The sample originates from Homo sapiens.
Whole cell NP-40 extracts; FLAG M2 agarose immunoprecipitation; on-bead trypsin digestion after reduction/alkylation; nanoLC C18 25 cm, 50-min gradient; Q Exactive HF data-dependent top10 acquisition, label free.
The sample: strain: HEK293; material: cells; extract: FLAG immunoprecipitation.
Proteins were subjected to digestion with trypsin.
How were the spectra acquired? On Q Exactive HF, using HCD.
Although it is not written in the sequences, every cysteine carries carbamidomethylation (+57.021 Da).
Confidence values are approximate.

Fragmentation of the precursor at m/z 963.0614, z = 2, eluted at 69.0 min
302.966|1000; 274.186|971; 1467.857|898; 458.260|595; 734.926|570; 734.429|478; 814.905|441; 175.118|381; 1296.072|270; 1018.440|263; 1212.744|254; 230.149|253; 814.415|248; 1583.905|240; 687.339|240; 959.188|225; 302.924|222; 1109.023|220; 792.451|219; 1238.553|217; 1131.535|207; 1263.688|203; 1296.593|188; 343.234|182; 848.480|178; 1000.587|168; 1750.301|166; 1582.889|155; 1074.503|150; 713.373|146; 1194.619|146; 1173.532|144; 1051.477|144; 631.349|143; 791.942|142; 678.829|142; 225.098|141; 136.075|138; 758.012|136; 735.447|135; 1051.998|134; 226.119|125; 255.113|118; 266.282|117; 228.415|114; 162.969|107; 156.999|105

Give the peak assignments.
175.118 (y1 +R); 274.186 (y2 +V); 631.349 (y5 +ELD); 1000.587 (y8 +QKL); 1212.744 (y10 +LV); 1467.857 (y13 +PSA); 734.429 (y13++); 1582.889 (y14 +D); 791.942 (y14++); 848.480 (y15++ +I); 230.149 (b2 +TK); 343.234 (b3 +I); 458.260 (b4 +D); 713.373 (b7 +PSA); 734.926 (y13++ 13C); 792.451 (y14++ 13C); 1583.905 (y14 13C)

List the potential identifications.
TKIDPSALVQKLELDVR, confident

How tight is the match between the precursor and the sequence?
Theory gives m/z 963.0569; the error is then +4.6 ppm.

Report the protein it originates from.
Ribosome biogenesis protein SLX9 homolog (SLX9, Q9NSI2), residues 56 to 72.

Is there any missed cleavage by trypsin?
2 found, after K2 and K11.

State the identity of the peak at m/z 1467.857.
At m/z 1467.857 the ion is y13, which denotes the last 13 residues (PSALVQKLELDVR), charge 1+.